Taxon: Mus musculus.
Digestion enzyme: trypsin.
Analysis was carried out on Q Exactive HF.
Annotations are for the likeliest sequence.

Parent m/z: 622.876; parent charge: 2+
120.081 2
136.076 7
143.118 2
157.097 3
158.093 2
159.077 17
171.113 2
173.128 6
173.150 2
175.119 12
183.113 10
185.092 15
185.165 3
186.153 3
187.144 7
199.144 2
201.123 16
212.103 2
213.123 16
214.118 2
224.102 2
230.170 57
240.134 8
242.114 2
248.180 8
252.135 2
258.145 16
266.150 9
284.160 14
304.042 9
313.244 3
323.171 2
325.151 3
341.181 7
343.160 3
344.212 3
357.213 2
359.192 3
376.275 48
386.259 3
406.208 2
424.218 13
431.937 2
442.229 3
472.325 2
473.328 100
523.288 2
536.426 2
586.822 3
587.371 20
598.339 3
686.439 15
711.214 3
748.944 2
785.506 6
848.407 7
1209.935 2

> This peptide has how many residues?
10 residues in total.

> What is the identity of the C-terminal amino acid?
K, lysine.

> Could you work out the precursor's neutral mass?
Taking the proton mass 1.00728 off the m/z and then multiplying by 2 gives 1243.737 Da.

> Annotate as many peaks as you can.
473.328 y2 | 230.170 intact tag | 376.275 y1 | 587.371 y3 | 159.077 b2 | 258.145 b3 | 201.123 internal-VT | 686.439 y4 | 183.113 internal-VT-H2O | 240.134 b3-H2O | 341.181 b4-H2O | 173.128 internal-VT-CO | 785.506 y5 | 442.229 b5-H2O | 359.192 b4 | 214.118 internal-VN | 171.113 internal-AV | 212.103 internal-NP | 199.144 internal-VV | 143.118 internal-AV-CO

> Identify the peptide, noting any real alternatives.
* SAVTTVVNPK(tmt) (prob. 99%)

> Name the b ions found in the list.
b2, b3 and b4.

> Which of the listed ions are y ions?
y1, y2, y3, y4 and y5.

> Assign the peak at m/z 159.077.
At m/z 159.077 the ion is b2, which denotes the first 2 residues (SA), charge 1+.